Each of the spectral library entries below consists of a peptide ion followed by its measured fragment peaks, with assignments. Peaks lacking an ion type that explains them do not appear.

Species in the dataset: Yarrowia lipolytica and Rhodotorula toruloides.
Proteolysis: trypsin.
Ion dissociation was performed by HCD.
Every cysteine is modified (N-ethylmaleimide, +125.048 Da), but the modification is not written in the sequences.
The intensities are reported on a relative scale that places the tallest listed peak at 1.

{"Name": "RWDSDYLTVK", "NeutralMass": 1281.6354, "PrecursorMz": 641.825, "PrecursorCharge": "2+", "Mz": [1136.537, 1126.542, 1118.525, 1108.543, 1037.468, 1020.446, 1019.458, 1009.471, 936.421, 908.428, 825.437, 823.336, 806.309, 660.273, 633.312, 632.819, 623.376, 559.765, 519.238, 510.232, 468.713, 460.312, 458.214, 412.173, 347.228, 246.180, 228.169, 215.137, 201.122, 197.128, 173.128, 147.112, 136.075, 130.085, 129.101], "I": [0.70, 0.10, 0.09, 0.44, 0.99, 0.07, 0.92, 0.16, 0.96, 0.24, 0.11, 0.93, 0.05, 1.00, 0.34, 0.56, 0.37, 0.05, 0.30, 0.41, 0.06, 0.06, 0.25, 0.05, 0.33, 0.54, 0.09, 0.04, 0.06, 0.06, 0.11, 0.70, 0.17, 0.40, 0.42], "ann": ["b9", "y9", "b9-H2O", "a9", "b8", "b8-NH3", "b8-H2O", "a8", "b7", "a7", "y7", "b6", "b6-NH3", "b5", "precursor-NH3^2", "precursor-H2O^2", "y5", "b9-H2O^2", "b8^2", "b8-H2O^2", "b7^2", "y4", "b3", "b6^2", "y3", "y2", "y2-H2O", "int. LT", "int. TV", "int. LT-H2O", "int. TV-CO", "y1", "imm(Y)", "y1-NH3", "y1-H2O"]}
Confidence: 0.99